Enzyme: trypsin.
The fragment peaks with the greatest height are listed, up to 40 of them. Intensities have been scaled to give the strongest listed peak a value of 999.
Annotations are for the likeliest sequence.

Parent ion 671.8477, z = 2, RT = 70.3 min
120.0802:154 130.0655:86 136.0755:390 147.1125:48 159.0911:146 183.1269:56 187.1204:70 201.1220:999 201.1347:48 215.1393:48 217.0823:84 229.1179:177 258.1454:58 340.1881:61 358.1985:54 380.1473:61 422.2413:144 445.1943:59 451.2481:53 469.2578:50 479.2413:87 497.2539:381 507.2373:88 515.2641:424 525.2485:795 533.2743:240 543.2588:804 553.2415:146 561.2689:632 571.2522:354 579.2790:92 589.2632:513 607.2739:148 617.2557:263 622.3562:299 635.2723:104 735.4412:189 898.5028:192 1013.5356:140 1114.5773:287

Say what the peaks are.
| m/z | ion |
|---|---|
| 147.1125 | y1 |
| 422.2413 | y3 |
| 622.3562 | y5 |
| 735.4412 | y6 |
| 898.5028 | y7 |
| 1013.5356 | y8 |
| 1114.5773 | y9 |
| 229.1179 | b2 |
| 445.1943 | b4 |
| 258.1454 | y2-NH3 |
| 201.1220 | a2 |
| 380.1473 | int(TDY) |
| 120.0802 | F immonium |
| 136.0755 | Y immonium |

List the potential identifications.
DITDYISLFQK - 0.99

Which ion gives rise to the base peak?
The peak at m/z 201.1220 belongs to a2, i.e. the first 2 residues (DI), charge 1+, minus CO.

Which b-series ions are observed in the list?
b2 and b4.

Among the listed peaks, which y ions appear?
y1, y3, y5, y6, y7, y8 and y9.